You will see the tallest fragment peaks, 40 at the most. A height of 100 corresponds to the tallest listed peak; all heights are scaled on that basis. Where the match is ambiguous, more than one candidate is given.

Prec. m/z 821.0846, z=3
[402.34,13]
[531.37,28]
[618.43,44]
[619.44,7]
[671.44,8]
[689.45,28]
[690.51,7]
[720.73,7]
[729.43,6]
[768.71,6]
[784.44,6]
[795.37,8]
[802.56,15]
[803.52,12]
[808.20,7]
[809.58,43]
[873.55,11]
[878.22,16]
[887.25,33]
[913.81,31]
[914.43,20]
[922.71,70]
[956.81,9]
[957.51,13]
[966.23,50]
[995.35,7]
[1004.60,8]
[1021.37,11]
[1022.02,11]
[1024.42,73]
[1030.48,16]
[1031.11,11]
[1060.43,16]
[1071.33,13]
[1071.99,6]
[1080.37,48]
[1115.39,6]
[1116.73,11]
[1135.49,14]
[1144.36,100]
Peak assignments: [(402.34, "y3+ +VQR"), (531.37, "y4+ +E"), (618.43, "y5+ +S"), (689.45, "y6+ +A"), (802.56, "y7+ +L"), (873.55, "y8+ +A"), (1004.60, "y9+ +M"), (1060.43, "y19++"), (1116.73, "y20++ +L"), (729.43, "b13++"), (795.37, "b14++ +M"), (887.25, "b16++ +AL"), (922.71, "b17++ +A"), (966.23, "b18++ +S"), (1030.48, "b19++ +E"), (1080.37, "b20++ +V"), (1144.36, "b21++ +Q"), (671.44, "y6-H2O+"), (784.44, "y7-H2O+"), (878.22, "b16-H2O++"), (913.81, "b17-H2O++"), (1071.33, "b20-H2O++"), (619.44, "y5+ isotope"), (690.51, "y6+ isotope")]
What it could be: {"QTLPEADKEFNAIMALASEVQR": "99%"}
Formula: C106H173N29O36S | Share of listed intensity explained: 70% | Bond coverage: 11 of 21 | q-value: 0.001

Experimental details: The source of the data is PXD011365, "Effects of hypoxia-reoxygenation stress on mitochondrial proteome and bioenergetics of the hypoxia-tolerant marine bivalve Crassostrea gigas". The specimen is from Magallana gigas. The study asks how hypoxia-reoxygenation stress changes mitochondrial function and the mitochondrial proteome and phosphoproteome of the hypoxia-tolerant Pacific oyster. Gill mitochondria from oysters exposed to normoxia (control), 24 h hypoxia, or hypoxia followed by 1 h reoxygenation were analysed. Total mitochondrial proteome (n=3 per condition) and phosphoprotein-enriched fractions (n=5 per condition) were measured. The sample: material: gill mitochondria. Digestion: trypsin. Ion dissociation was performed by CID. Fragment masses are of low resolution, good to about 0.5 m/z.